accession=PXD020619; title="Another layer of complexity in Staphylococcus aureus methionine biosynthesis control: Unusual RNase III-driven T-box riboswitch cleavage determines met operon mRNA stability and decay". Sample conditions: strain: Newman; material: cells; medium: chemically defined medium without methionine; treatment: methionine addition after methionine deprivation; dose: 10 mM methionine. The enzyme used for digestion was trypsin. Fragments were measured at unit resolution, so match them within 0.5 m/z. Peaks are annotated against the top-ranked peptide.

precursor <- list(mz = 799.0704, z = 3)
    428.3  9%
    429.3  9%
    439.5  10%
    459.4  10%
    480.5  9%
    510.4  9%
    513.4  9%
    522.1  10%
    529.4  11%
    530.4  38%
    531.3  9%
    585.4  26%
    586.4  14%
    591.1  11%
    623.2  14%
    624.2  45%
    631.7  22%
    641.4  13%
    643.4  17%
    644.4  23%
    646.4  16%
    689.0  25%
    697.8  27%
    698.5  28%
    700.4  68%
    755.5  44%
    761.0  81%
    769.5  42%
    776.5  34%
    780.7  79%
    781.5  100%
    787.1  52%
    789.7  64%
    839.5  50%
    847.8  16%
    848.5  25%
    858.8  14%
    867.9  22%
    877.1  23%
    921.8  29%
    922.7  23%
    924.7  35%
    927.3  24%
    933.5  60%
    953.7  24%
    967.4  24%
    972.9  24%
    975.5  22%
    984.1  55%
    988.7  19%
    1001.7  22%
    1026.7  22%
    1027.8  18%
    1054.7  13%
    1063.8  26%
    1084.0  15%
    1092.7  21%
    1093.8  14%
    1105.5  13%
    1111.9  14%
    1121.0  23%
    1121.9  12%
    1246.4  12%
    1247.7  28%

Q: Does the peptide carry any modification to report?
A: Yes, this peptide carries a heavy SILAC label on K8, carbamidomethylation on C21 and a heavy SILAC label on K23.

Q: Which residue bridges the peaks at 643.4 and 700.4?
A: The gap comes to 57.0. The residue that fits is glycine (G), residue mass 57.0.

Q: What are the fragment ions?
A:
429.3  y3 +C[+57.0215]NK[+8.0142]
530.4  y4 +T
643.4  y5 +I
700.4  y6 +G
623.2  y17(3+)
428.3  b5
529.4  b6 +T
591.1  b12(2+)
641.4  b13(2+) +T
697.8  b14(2+) +L
755.5  b15(2+) +D
848.5  b17(2+) +SV
877.1  b18(2+) +G
933.5  b19(2+) +I
984.1  b20(2+) +T
1121.0  b22(2+) +C[+57.0215]N
839.5  b17-H2O(2+)
924.7  b19-H2O(2+)
531.3  y4 M+1

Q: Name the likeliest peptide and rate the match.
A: GSIGLTGK[+8.0142]EAEETLDSVGITC[+57.0215]NK[+8.0142] - secure

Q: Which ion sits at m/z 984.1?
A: You are looking at b20(2+) at m/z 984.1, which corresponds to the first 20 residues (GSIGLTGKEAEETLDSVGIT), charge 2+.